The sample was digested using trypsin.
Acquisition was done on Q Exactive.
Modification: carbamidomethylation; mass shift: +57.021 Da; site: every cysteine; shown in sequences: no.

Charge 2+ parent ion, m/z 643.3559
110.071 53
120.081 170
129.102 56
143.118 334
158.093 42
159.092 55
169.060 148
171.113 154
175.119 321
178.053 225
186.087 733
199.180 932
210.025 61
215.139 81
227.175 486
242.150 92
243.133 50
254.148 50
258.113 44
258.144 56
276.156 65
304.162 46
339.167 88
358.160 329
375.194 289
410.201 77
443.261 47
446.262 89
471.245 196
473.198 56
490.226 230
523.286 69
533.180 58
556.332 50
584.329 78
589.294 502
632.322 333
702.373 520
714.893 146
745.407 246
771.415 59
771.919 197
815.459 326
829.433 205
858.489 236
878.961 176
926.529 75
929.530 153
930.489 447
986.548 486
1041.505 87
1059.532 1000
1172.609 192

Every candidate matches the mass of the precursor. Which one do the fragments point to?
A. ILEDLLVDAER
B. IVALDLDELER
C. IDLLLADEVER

A, sequence ILEDLLVDAER. Matched b and y ions per candidate: 12 for A, 3 for B and 3 for C.

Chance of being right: 99%
Peak annotations: y(1)-NH3 158.093; y(1) 175.119; a(2) 199.180; internal LE-CO 215.139; b(2) 227.175; internal LE 243.133; y(2) 304.162; internal LED 358.160; b(4) 471.245; y(4)-NH3 473.198; y(4) 490.226; a(5) 556.332; b(5) 584.329; y(5) 589.294; y(6) 702.373; y(7) 815.459; y(8) 930.489; y(9) 1059.532; y(10) 1172.609